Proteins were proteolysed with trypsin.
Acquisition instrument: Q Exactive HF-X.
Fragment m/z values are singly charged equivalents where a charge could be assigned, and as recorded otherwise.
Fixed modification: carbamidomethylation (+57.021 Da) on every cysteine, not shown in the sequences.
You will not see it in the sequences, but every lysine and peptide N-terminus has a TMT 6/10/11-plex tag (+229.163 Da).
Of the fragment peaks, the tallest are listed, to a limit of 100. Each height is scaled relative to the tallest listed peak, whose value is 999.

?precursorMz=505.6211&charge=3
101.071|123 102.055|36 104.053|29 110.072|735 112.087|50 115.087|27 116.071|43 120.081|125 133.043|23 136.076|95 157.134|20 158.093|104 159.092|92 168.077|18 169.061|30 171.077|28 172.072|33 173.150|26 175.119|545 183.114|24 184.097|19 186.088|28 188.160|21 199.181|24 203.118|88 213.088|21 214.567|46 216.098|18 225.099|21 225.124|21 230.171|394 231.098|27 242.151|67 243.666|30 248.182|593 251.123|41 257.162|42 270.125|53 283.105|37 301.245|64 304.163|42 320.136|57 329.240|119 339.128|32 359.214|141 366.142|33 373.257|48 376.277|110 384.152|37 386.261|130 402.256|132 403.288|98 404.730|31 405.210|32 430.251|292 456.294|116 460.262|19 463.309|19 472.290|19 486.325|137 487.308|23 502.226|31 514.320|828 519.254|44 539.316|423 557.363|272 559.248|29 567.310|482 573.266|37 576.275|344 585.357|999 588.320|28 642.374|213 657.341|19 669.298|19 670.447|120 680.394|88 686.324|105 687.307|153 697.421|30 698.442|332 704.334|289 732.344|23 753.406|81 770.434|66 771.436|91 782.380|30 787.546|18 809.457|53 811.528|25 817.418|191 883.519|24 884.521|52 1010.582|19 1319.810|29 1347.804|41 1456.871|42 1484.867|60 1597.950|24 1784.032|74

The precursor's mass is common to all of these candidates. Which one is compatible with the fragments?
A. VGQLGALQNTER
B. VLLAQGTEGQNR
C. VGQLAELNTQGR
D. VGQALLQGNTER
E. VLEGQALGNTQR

Which one? D, VGQALLQGNTER. The counts of b and y ions that match are 7 for A, 4 for B, 6 for C, 13 for D and 2 for E.

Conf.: 0.99
Fragment matches: 585.36 (b4), 514.32 (b3), 175.12 (y1), 230.17 (cleaved tag), 576.28 (y5), 698.44 (b5), 704.33 (y6), 557.36 (a4), 817.42 (y7), 687.31 (y6-NH3), 486.33 (a3), 386.26 (b2), 101.07 (immonium Q), 670.45 (a5), 329.24 (b1), 686.32 (y6-H2O), 158.09 (y1-NH3), 242.15 (internal LQ), 301.25 (a1), 112.09 (immonium R-NH3), 519.25 (y4), 304.16 (y2), 251.12 (y4-H2O^2+), 102.06 (immonium E), 172.07 (internal GN), 405.21 (y3), 502.23 (y4-NH3), 559.25 (y5-NH3), 186.09 (internal GQ), 231.10 (internal TE), 811.53 (b6), 213.09 (internal TE-H2O), 216.10 (internal NT)